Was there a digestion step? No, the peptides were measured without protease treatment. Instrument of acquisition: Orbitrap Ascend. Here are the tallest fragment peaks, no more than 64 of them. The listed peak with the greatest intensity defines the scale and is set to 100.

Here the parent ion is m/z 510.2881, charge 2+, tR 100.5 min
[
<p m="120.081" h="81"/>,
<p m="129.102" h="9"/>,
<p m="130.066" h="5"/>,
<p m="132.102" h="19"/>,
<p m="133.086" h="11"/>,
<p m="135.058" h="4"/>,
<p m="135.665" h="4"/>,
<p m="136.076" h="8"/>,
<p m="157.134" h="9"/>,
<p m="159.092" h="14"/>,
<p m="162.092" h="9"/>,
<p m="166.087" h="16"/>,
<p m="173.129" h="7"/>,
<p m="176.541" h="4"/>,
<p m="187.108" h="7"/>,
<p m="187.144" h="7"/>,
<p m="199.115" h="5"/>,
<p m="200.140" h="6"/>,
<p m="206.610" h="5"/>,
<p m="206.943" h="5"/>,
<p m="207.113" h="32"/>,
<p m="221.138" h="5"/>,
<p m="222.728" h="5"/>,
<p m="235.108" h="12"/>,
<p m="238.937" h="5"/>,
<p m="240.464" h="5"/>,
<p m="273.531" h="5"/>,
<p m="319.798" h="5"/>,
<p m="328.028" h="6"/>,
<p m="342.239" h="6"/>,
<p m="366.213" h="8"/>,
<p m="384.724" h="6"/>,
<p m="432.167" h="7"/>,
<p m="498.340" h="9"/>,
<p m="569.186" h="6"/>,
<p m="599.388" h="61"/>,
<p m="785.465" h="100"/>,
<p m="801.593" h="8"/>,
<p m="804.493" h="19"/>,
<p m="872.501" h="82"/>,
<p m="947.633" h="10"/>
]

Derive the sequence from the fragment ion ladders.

The precursor m/z of 510.2881 at charge 2+ translates to a neutral mass of 1018.562 Da.

y series, read from the C-terminus, beginning at water plus a proton (19.018):
y1 132.102: +113.084 = L/I
y3 342.239: +210.137 = possibly L/I + P (order not shown)
y4 498.340: +156.101 = R
y5 599.388: +101.048 = T
y6 785.465: +186.077 = W
y7 872.501: +87.036 = S
The gap from the last y ion to the whole peptide (MH+) is 147.07, which corresponds to F

Result: FSWTR[210.137 Da]L, incomplete where a mass is shown. Each L may be isoleucine.

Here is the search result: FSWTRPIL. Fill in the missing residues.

210.137: PI, 210.137 by calculation
The whole peptide comes to 1018.560 Da, against 1018.562 measured.

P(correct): 0.99
Identified fragments: 785.465 [y_6], 872.501 [y_7], 120.081 [immonium F], 599.388 [y_5], 207.113 [a_2], 132.102 [y_1], 159.092 [immonium W], 235.108 [b_2], 498.340 [y_4], 342.239 [y_3], 384.724 [y_6-17^2]